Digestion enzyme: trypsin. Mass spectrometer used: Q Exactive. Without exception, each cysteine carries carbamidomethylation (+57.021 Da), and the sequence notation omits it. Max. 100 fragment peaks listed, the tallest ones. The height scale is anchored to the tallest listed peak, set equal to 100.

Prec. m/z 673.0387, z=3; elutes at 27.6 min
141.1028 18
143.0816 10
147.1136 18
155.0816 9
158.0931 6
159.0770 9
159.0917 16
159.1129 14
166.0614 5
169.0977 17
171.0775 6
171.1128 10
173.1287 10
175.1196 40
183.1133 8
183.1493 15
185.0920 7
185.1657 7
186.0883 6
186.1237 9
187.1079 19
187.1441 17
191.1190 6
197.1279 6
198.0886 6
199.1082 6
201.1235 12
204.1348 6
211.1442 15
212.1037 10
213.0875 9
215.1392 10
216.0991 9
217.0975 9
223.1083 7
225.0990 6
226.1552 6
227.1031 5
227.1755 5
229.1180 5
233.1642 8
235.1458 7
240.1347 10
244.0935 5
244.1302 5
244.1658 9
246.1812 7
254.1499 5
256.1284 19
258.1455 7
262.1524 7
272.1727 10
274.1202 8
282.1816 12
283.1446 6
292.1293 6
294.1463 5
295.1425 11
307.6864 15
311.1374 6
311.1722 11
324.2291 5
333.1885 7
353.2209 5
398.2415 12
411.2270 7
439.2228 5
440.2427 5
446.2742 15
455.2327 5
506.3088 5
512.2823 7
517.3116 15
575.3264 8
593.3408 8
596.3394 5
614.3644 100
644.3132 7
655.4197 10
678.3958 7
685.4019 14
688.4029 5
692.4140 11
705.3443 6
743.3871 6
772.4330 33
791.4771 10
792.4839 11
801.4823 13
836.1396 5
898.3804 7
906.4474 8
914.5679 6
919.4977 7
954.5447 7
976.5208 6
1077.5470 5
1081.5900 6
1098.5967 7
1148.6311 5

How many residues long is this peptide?
Peptide length = 20 residues.

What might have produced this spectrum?
1. IGVVHSVVYSGFSAPALASR (very high, 99%)

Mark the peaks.
158.09 y1-NH3 | 171.11 b2 | 175.12 y1 | 240.13 int. APA | 256.13 int. SAP | 262.15 y2 | 274.12 int. SGF-H2O | 282.18 int. PAL | 292.13 int. SGF | 307.69 y6²⁺ | 333.19 y3 | 353.22 int. APAL | 446.27 y4 | 506.31 b5 | 512.28 b10-H2O²⁺ | 517.31 y5 | 575.33 b6-H2O | 593.34 b6 | 614.36 y6 | 685.40 y7 | 692.41 b7 | 772.43 y8 | 791.48 b8 | 919.50 y9 | 954.54 b9 | 976.52 y10 | 1098.60 b11

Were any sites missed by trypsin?
It has none.